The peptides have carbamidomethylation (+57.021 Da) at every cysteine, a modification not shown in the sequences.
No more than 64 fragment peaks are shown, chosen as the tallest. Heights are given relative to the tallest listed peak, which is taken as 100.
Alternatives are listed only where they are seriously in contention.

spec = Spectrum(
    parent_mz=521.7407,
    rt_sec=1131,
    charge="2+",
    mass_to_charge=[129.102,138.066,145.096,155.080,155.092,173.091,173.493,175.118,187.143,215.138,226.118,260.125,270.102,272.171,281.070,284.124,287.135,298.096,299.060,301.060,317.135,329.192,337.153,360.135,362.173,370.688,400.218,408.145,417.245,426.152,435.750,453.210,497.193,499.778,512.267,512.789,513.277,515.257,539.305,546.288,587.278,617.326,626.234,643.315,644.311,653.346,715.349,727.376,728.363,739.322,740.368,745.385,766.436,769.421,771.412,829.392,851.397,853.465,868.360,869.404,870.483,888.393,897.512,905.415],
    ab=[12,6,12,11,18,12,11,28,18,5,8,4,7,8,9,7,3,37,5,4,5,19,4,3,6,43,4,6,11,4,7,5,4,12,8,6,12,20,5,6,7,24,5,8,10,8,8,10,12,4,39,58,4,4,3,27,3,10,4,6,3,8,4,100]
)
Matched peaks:
175.118: y1 +R
417.245: y3 +LE
546.288: y4 +E
617.326: y5 +A
745.385: y6 +Q
905.415: y7 +C
453.210: y7++
298.096: b2 +HC
426.152: b3 +Q
497.193: b4 +A
626.234: b5 +E
739.322: b6 +L
868.360: b7 +E
287.135: y2-NH3
400.218: y3-NH3
727.376: y6-H2O
728.363: y6-NH3
888.393: y7-NH3
408.145: b3-H2O
270.102: a2
360.135: internal-CQA
ID: HCQAELER
Certainty: 0.99
Molecular formula: C41H67N15O15S
Backbone bonds with an ion: 7 of 7
Likely interfering peptide: ATEPQGEPGR, 2+, precursor 521.25. Ions: b2 173.091, y3 329.192, y5 515.257, y6 643.315, y7 740.368, y8 869.404

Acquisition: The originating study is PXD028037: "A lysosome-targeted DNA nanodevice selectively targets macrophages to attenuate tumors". Sample source (organism): Mus musculus. enzyme=trypsin. The instrument was Orbitrap Fusion Lumos, and the fragmentation method was HCD.